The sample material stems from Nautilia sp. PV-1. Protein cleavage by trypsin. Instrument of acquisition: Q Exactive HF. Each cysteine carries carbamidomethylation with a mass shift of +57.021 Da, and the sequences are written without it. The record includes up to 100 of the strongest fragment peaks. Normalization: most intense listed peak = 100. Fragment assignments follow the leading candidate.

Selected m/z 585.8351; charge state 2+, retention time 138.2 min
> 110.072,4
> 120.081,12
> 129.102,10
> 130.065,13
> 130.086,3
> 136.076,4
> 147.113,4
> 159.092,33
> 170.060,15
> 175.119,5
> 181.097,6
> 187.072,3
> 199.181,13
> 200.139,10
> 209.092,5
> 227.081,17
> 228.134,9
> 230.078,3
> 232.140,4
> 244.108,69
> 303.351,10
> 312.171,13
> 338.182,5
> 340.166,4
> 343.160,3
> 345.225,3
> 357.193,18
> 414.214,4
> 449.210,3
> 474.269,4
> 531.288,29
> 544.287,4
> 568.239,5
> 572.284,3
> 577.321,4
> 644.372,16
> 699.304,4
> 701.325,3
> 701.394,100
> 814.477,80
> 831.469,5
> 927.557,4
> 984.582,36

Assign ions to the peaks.
ion	m/z
y7	701.394
y8	814.477
b2	244.108
y10	984.582
imm W	159.092
y5	531.288
b3	357.193
y6	644.372
int. GLG	228.134
y1	175.119
precursor-NH3^2+	577.321
y9	927.557
y4	474.269
y2	232.140
int. GE	187.072
y3	345.225

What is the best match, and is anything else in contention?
{"WGIIGLGEIGR": 0.99}

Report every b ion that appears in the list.
b2 and b3.

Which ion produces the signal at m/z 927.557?
What appears at m/z 927.557 is y9, namely the last 9 residues (IIGLGEIGR), charge 1+.

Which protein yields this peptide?
D-isomer specific 2-hydroxyacid dehydrogenase, NAD-binding (NAMH_0061, B9L794, Nautilia profundicola), residues 145 to 155.

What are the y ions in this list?
y1, y2, y3, y4, y5, y6, y7, y8, y9 and y10.